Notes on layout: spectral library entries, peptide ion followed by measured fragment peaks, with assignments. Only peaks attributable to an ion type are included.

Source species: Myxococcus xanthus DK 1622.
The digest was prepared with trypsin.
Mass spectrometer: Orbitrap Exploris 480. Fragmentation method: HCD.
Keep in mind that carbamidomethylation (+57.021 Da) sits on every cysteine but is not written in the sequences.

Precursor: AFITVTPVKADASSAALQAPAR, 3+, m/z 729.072
x=298.178 y=8.32 <internal VTP>; x=302.172 y=7.17 <internal TVT>; x=325.225 y=10.90 <internal PVK>; x=326.182 y=11.80 <y3-NH3>;
x=328.199 y=5.57 <y6^2>; x=332.198 y=24.29 <b3>; x=343.209 y=51.68 <y3>; x=414.246 y=79.68 <y4>;
x=415.237 y=51.48 <b4-H2O>; x=433.246 y=26.88 <b4>; x=514.306 y=33.10 <b5-H2O>; x=525.280 y=9.02 <y5-NH3>;
x=532.318 y=14.03 <b5>; x=542.305 y=100.00 <y5>; x=572.328 y=7.18 <b11^2>; x=582.322 y=9.09 <internal PVKADA>;
x=607.846 y=9.36 <b12^2>; x=615.352 y=11.26 <b6-H2O>; x=633.362 y=13.35 <b6>; x=642.356 y=5.31 <b13-H2O^2>;
x=655.389 y=81.01 <y6>; x=678.864 y=21.78 <y14^2>; x=685.873 y=12.39 <b14-H2O^2>; x=709.404 y=8.72 <y7-NH3>;
x=721.382 y=12.72 <b15-H2O^2>; x=726.426 y=90.66 <y7>; x=776.927 y=47.81 <y16^2>; x=797.460 y=33.82 <y8>;
x=818.950 y=10.20 <y17-NH3^2>; x=827.448 y=76.01 <y17^2>; x=867.974 y=6.04 <y18-H2O^2>; x=868.487 y=5.01 <y18-NH3^2>;
x=876.982 y=16.50 <y18^2>; x=877.487 y=23.80 <b18-H2O^2>; x=884.498 y=32.31 <y9>; x=918.498 y=11.72 <y19-H2O^2>;
x=927.509 y=69.83 <y19^2>; x=971.529 y=24.92 <y10>; x=975.542 y=13.72 <y20-NH3^2>; x=984.052 y=23.66 <y20^2>;
x=1042.577 y=14.97 <y11>; x=1143.636 y=5.22 <b11>; x=1144.633 y=7.20 <b11 iso1>; x=1157.582 y=16.77 <y12>;
x=1214.668 y=8.58 <b12>; x=1228.642 y=29.94 <y13>; x=1356.736 y=10.72 <y14>; x=1530.824 y=6.96 <b16>;
x=1552.841 y=5.27 <y16>
Confidence: very strong, 99%

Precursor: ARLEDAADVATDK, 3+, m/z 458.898
x=258.146 y=9.90 <y5-H2O^2>; x=262.140 y=24.84 <y2>; x=328.675 y=9.52 <b6^2>; x=341.228 y=10.30 <b3>;
x=345.178 y=16.96 <y3-H2O>; x=363.187 y=38.54 <y3>; x=416.211 y=13.70 <y4-H2O>; x=434.224 y=68.70 <y4>;
x=470.271 y=10.95 <b4>; x=533.293 y=35.32 <y5>; x=585.300 y=100.00 <b5>; x=648.322 y=67.22 <y6>;
x=656.338 y=88.33 <b6>; x=719.362 y=18.43 <y7>; x=727.377 y=21.32 <b7>; x=842.403 y=59.77 <b8>
Confidence: strong, 90%

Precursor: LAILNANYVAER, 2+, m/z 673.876
x=298.212 y=39.14 <b3>; x=299.171 y=3.06 <internal LNA>; x=304.161 y=4.20 <y2>; x=341.219 y=4.93 <internal ILN>;
x=358.169 y=1.12 <y3-NH3>; x=375.198 y=13.01 <y3>; x=383.300 y=3.22 <a4>; x=411.297 y=3.65 <b4>;
x=412.255 y=4.11 <internal AILN>; x=468.729 y=1.13 <y8^2>; x=474.268 y=11.70 <y4>; x=508.318 y=4.09 <b5-NH3>;
x=516.763 y=1.73 <y9-NH3^2>; x=573.302 y=1.25 <y10-NH3^2>; x=579.354 y=2.16 <b6-NH3>; x=581.818 y=1.93 <y10^2>;
x=596.376 y=1.67 <b6>; x=637.330 y=12.87 <y5>; x=734.342 y=2.06 <y6-NH3>; x=751.373 y=32.28 <y6>;
x=822.410 y=37.18 <y7>; x=919.429 y=7.46 <y8-NH3>; x=936.453 y=100.00 <y8>; x=1032.513 y=6.25 <y9-NH3>;
x=1049.537 y=71.63 <y9>; x=1145.604 y=1.96 <y10-NH3>; x=1162.620 y=15.70 <y10>; x=1216.628 y=1.49 <y11-NH3>;
x=1233.657 y=5.36 <y11>
Confidence: very strong, 99%